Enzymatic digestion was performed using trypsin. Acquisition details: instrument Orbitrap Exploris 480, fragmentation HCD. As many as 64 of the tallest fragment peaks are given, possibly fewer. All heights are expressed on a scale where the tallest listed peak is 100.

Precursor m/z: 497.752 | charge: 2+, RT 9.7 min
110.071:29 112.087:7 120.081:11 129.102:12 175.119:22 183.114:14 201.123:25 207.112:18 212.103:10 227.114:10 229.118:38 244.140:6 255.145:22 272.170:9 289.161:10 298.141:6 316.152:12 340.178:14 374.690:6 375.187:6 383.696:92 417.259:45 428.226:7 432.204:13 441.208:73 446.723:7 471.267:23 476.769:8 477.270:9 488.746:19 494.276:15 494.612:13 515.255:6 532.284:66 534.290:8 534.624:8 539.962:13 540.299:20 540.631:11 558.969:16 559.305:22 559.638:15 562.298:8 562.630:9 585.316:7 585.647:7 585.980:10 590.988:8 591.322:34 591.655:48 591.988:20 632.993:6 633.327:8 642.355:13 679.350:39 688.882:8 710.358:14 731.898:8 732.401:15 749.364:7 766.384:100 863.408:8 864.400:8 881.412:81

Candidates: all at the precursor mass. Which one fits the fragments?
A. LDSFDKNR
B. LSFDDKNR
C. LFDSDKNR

A, which is LDSFDKNR.

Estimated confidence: near certain
Matched peaks: 175.119: y1, 289.161: y2, 417.259: y3, 532.284: y4, 679.350: y5, 340.178: y5 2+, 766.384: y6, 383.696: y6 2+, 881.412: y7, 441.208: y7 2+, 229.118: b2, 316.152: b3, 515.255: y4-NH3, 749.364: y6-NH3, 374.690: y6-H2O 2+, 375.187: y6-NH3 2+, 863.408: y7-H2O, 432.204: y7-H2O 2+, 298.141: b3-H2O, 201.123: a2, 488.746: p-H2O 2+, 112.087: imm R-NH3, 120.081: imm F